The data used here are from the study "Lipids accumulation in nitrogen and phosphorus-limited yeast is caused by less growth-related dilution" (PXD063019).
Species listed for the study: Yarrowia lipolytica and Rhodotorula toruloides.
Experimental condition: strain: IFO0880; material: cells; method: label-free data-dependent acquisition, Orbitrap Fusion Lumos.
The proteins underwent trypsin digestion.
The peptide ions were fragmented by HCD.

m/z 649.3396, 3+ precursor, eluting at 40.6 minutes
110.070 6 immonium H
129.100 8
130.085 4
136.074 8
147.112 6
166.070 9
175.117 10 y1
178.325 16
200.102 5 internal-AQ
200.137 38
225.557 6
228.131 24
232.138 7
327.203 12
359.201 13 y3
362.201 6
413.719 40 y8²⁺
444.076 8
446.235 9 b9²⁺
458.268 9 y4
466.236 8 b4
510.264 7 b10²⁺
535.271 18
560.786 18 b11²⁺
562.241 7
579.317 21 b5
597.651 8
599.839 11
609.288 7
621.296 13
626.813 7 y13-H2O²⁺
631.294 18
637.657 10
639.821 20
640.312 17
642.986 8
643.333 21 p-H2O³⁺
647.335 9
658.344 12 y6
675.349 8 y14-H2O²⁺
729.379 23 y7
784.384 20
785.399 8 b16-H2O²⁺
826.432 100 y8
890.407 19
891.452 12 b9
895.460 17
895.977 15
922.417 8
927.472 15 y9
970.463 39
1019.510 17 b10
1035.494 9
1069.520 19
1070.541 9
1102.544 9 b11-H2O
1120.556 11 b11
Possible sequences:
1) SLHQLPSGAQTPAAEVPSR 99%
Modifications: none | Chemical formula: C83H136N26O28 | Theoretical neutral mass: 1945.0017 Da | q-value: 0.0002 | Measured neutral mass: 1944.997 Da | Termini: one end was not made by the enzyme | Order not fixed by the main ion series: S1-Q4, P6-A9, A14-E15, P17-S18